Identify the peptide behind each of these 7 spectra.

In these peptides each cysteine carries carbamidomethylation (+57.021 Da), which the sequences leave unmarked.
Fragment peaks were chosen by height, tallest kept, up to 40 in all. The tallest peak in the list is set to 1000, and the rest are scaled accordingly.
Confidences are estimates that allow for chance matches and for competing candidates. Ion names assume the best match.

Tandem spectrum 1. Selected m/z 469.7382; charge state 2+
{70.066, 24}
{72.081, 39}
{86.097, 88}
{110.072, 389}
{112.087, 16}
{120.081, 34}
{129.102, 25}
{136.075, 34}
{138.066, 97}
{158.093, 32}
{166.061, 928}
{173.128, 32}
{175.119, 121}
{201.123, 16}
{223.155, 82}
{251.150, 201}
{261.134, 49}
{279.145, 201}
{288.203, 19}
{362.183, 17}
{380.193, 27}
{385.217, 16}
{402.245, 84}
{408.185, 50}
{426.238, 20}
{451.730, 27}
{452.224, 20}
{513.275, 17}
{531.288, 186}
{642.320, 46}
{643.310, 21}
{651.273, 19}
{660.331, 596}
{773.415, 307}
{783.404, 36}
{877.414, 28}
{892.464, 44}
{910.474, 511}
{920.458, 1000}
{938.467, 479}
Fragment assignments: Imm-P 70.07 | Imm-L/I 86.10 | Imm-R-NH3 112.09 | Imm-F 120.08 | Imm-Y 136.08 | y1-NH3 158.09 | y1 175.12 | y2 288.20 | a3 380.19 | y3-NH3 385.22 | y3 402.25 | y4-H2O 513.28 | y4 531.29 | b5 651.27 | precursor 938.47
Top candidate: YFPENLR (confidence 90%)
Mass error: -4.2 ppm | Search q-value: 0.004 | Measured neutral mass: 937.462 Da

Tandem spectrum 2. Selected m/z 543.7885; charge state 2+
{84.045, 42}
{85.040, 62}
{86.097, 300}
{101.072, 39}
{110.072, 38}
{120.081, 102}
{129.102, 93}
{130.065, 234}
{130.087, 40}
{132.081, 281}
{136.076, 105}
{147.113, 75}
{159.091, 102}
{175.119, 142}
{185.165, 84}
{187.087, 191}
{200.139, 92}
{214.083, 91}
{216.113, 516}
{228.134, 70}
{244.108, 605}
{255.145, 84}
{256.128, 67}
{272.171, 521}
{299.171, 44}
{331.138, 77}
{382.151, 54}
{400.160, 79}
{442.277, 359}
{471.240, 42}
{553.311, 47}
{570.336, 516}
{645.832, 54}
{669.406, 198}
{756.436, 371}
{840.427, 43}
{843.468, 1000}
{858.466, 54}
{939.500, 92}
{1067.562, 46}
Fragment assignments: Imm-Q-NH3 84.05 | Imm-L/I 86.10 | Imm-Q 101.07 | Imm-W 159.09 | y1 175.12 | internal-VQ-CO 200.14 | a2 216.11 | internal-VQ 228.13 | b2 244.11 | y2-NH3 255.15 | y2 272.17 | internal-QGI 299.17 | b3 331.14 | b4-H2O 400.16 | y4 442.28 | y5-NH3 553.31 | y5 570.34 | y6 669.41 | y7 756.44 | y8 843.47
Top candidate: GWSSVQGIPR (confidence 99%)
Mass error: +0.6 ppm | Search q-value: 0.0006 | Measured neutral mass: 1085.562 Da

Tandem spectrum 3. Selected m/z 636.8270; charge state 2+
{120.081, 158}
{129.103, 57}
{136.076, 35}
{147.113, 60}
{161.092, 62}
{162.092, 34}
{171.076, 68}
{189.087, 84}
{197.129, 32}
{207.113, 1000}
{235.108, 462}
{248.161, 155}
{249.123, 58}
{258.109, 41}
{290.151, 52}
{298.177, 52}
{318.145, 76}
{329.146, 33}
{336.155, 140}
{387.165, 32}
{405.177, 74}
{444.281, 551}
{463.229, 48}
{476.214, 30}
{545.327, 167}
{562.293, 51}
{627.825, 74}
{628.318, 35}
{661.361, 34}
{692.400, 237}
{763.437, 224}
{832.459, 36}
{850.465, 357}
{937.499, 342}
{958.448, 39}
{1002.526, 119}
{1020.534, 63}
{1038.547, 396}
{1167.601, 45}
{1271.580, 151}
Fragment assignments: Imm-F 120.08 | y1-H2O 129.10 | y1 147.11 | internal-TS-CO 161.09 | internal-TS-H2O 171.08 | internal-TS 189.09 | internal-PV 197.13 | a2 207.11 | b2 235.11 | y2 248.16 | internal-FT 249.12 | internal-TPV 298.18 | b3-H2O 318.15 | b3 336.16 | b4-H2O 405.18 | y4 444.28 | y5 545.33 | precursor-H2O++ 627.83 | precursor-NH3++ 628.32 | y6 692.40 | y7 763.44 | y8-H2O 832.46 | y8 850.47 | y9 937.50 | y10-H2O 1020.53 | y10 1038.55 | y11-H2O 1167.60
Top candidate: SFTSSAFTPVTK (confidence 99%)
Mass error: -0.3 ppm | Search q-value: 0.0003 | Measured neutral mass: 1271.639 Da

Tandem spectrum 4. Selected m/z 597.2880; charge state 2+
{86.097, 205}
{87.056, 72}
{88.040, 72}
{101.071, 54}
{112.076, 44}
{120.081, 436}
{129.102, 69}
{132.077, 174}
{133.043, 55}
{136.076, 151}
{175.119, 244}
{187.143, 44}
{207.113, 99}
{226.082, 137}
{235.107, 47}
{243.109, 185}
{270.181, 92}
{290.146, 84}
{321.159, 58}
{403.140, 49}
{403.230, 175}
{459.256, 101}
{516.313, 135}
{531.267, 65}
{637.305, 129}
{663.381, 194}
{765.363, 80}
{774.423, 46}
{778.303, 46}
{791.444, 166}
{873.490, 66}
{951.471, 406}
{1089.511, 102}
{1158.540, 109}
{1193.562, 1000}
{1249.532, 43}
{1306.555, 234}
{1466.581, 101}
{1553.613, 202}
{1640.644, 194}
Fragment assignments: Imm-L/I 86.10 | a1 87.06 | Imm-D 88.04 | Imm-Q 101.07 | Imm-F 120.08 | Imm-C(cam) 133.04 | y1 175.12 | b2-NH3 226.08 | b2 243.11 | y2 290.15 | b3 403.14 | y3 403.23 | y4 516.31 | y8-H2O++ 531.27 | y5 663.38 | y6 791.44 | y7 951.47
Top candidate: NQCQFILDR (confidence 99%)
Mass error: -3.7 ppm | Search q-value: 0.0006 | Measured neutral mass: 1192.561 Da

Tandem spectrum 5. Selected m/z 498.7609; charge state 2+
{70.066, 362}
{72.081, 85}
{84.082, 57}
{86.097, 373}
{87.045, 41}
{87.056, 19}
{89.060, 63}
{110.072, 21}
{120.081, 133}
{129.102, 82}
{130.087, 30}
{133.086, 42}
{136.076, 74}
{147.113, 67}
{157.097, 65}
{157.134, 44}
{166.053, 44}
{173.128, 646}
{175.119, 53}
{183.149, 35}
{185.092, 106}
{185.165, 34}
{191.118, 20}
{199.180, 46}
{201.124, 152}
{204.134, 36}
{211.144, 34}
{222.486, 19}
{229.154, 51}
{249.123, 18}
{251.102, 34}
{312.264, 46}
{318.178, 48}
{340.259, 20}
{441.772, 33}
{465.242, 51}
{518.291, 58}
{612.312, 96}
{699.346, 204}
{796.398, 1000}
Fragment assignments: Imm-P 70.07 | Imm-K-NH3 84.08 | Imm-L/I 86.10 | Imm-N 87.06 | Imm-F 120.08 | y1-H2O 129.10 | y1-NH3 130.09 | y1 147.11 | internal-PS-CO 157.10 | a2 173.13 | internal-LP-CO 183.15 | internal-PS 185.09 | b2 201.12 | y2 204.13 | internal-LP 211.14 | y3 318.18 | y4 465.24 | y5 612.31 | y6 699.35 | y7 796.40
Top candidate: SLPSFFNGK (confidence 99%)
Mass error: -0.4 ppm | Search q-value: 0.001 | Measured neutral mass: 995.507 Da

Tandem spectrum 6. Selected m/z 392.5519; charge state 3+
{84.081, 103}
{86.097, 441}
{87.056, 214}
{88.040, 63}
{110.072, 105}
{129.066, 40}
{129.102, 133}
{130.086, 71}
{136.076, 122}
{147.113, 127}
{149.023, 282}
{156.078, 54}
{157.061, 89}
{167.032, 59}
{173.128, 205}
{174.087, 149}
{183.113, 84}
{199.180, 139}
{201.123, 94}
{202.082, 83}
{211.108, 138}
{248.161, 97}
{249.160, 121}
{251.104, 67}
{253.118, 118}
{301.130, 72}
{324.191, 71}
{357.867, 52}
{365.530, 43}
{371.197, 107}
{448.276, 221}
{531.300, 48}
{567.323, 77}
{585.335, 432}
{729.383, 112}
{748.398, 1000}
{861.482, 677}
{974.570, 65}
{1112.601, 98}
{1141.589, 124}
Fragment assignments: Imm-K-NH3 84.08 | Imm-L/I 86.10 | a1 87.06 | Imm-H 110.07 | y1-H2O 129.10 | y1-NH3 130.09 | Imm-Y 136.08 | y1 147.11 | internal-SL-CO 173.13 | a2 174.09 | internal-SL-H2O 183.11 | internal-SL 201.12 | b2 202.08 | y2 248.16 | internal-YH 301.13 | y4 448.28 | y9++ 531.30 | y5-H2O 567.32 | y5 585.34 | y6 748.40 | y7 861.48 | y8 974.57
Top candidate: NSLIYHSITK (confidence 99%)
Mass error: -0.6 ppm | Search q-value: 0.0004 | Measured neutral mass: 1174.634 Da

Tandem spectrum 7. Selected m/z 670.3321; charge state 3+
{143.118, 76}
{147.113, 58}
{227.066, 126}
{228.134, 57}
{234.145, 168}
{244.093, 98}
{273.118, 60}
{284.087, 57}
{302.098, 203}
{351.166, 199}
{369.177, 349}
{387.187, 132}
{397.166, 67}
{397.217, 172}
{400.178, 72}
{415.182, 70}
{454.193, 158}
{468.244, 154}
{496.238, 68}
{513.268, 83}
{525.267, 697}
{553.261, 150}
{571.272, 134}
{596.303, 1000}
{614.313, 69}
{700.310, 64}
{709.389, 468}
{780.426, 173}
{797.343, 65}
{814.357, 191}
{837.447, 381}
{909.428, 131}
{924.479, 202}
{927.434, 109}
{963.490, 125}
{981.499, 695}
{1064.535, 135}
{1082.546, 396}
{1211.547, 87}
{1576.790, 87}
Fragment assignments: y1 147.11 | b2-H2O 227.07 | internal-NL 228.13 | y2 234.15 | internal-EN 244.09 | internal-GSGA 273.12 | b3-H2O 284.09 | b3 302.10 | a4 387.19 | b4 415.18 | b5-H2O 454.19 | y4 468.24 | y5 525.27 | b6-H2O 553.26 | b6 571.27 | y6 596.30 | b7 700.31 | y7 709.39 | y8 780.43 | b8 814.36 | y9 837.45 | b9-H2O 909.43 | y10 924.48 | b9 927.43 | y11-H2O 963.49 | y11 981.50 | y12-H2O 1064.54 | y12 1082.55 | b13-H2O 1211.55 | y17-H2O 1576.79
Top candidate: EDGIGVENLTGSGAIAGAYSK (confidence 99%)
Mass error: -0.2 ppm | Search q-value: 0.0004 | Measured neutral mass: 2007.974 Da

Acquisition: Sample species: Arabidopsis thaliana. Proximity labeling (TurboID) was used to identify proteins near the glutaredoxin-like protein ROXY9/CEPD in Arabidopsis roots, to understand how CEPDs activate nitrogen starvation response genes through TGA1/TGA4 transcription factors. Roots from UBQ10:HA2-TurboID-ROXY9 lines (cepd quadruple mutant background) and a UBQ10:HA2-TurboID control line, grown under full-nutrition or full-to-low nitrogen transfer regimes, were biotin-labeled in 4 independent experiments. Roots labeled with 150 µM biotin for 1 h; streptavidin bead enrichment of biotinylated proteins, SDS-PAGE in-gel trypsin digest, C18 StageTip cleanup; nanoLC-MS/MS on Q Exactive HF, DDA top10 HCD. Protein digestion was performed with trypsin. Recorded on Q Exactive HF. Fragment m/z values are singly charged equivalents where a charge could be assigned, and as recorded otherwise.